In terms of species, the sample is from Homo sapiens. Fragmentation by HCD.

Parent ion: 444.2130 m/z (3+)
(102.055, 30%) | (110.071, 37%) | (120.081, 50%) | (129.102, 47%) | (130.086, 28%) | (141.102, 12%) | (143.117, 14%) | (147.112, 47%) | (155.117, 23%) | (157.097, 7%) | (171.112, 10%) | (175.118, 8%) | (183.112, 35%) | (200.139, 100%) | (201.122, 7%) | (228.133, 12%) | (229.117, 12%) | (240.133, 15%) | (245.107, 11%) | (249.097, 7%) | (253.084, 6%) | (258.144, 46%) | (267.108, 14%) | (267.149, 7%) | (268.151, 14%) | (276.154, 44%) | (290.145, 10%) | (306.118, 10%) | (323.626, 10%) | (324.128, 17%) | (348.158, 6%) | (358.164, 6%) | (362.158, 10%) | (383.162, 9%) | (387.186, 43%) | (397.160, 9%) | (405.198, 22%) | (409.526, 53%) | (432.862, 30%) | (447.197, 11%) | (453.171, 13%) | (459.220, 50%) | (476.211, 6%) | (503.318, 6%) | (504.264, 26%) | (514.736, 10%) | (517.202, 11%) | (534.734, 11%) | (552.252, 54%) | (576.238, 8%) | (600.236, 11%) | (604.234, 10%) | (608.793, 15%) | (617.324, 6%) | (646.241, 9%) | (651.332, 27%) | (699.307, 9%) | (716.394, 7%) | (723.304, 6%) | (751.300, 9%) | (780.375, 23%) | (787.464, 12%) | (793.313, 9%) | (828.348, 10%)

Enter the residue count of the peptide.
Its length is 11 residues.

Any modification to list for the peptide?
No, none.

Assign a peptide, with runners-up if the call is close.
NLGEHEFVEEK [near certain, 99%]

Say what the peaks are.
  102.055 imm. E
  110.071 imm. H
  120.081 imm. F
  129.102 y1-H2O
  130.086 y1-NH3
  143.117 int. LG-CO
  147.112 y1
  171.112 int. LG
  200.139 a2
  201.122 int. VE-CO
  228.133 b2
  229.117 int. VE
  249.097 int. EH-H2O
  258.144 y2-H2O
  267.108 int. EH
  276.154 y2
  306.118 int. GEH-H2O
  324.128 int. GEH
  387.186 y3-H2O
  405.198 y3
  453.171 int. GEHE
  459.220 y7(2+)
  504.264 y4
  514.736 y8-H2O(2+)
  552.252 y9(2+)
  608.793 y10(2+)
  651.332 y5
  780.375 y6

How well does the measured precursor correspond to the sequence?
Theory gives m/z 444.2140; the error is then -2.2 ppm.

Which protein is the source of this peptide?
SUMO-activating enzyme subunit 1 (SAE1, Q9UBE0), residues 168 to 178.

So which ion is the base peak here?
The identity of the m/z 200.139 peak is a2: the first 2 residues (NL), charge 1+, minus CO.

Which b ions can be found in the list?
b2.